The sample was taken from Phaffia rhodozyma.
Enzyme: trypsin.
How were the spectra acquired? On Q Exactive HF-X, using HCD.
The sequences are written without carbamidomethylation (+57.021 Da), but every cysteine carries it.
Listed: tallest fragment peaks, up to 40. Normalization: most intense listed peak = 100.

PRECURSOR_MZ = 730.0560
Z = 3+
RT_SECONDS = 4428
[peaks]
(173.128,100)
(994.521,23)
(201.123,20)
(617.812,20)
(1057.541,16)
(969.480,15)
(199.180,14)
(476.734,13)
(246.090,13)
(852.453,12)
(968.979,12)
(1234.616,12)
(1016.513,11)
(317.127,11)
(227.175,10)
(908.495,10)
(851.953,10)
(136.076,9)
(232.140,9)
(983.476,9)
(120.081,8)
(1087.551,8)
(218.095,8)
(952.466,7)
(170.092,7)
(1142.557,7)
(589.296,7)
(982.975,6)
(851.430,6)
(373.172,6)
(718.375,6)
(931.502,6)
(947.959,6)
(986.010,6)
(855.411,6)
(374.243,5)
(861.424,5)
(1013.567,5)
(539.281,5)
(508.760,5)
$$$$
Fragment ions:
173.128 → a2
994.521 → y18(2+)
201.123 → b2
1057.541 → y9
852.453 → y15(2+) isotope
908.495 → y16(2+)
851.953 → y15(2+)
136.076 → imm(Y)
373.172 → b4
718.375 → y12(2+)
986.010 → y18-NH3(2+)
861.424 → y7
539.281 → y4
Peptide candidates:
1. SIGDLGPLHLQPVNHAYQTK [fairly high]
Molecular formula: C98H154N28O29
Matched intensity: 48%
Bonds covered: 7 of 19
Source protein: Acetyl CoA carboxylase (A0A0F7SL53)
Position in protein: 1456-1475
Organism: Phaffia rhodozyma
Order taken from the database: S1-I2, G3-D4, G6-L8, H9-Q11, P12-V13, N14-A16, Y17-K20